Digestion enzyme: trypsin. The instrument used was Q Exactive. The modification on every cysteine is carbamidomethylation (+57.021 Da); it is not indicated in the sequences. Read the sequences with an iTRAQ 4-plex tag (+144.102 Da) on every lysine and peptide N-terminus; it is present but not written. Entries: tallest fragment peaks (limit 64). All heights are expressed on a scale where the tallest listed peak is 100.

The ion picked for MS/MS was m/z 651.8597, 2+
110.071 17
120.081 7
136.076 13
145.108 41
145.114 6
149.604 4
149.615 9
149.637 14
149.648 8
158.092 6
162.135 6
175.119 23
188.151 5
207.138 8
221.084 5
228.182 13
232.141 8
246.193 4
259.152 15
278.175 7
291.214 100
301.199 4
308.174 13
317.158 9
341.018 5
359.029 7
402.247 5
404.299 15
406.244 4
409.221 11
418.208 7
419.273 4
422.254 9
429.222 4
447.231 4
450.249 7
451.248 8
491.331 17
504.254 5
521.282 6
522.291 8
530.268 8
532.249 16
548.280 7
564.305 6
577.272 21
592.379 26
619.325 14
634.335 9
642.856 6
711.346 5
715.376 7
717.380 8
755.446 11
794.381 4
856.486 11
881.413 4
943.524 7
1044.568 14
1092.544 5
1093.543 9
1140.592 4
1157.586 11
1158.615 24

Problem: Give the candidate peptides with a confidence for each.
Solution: NTSTYTSLK
Match confidence: 99%

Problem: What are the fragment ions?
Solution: y1+ (291.214), tag ion (145.108), y4+ (592.379), y3+ (491.331), b1+ (259.152), y2+ (404.299), y8+ (1044.568), Y immonium (136.076), y5+ (755.446), y6+ (856.486), b4-H2O+ (530.268), y7+ (943.524), b4+ (548.280), precursor-H2O++ (642.856), b5+ (711.346), b3+ (447.231), b7-H2O+ (881.413), b6-H2O+ (794.381), b3-H2O+ (429.222)

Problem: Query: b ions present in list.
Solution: b1, b3, b4 and b5.

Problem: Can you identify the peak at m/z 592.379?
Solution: That peak, m/z 592.379, is y4+: the last 4 residues (TSLK), charge 1+.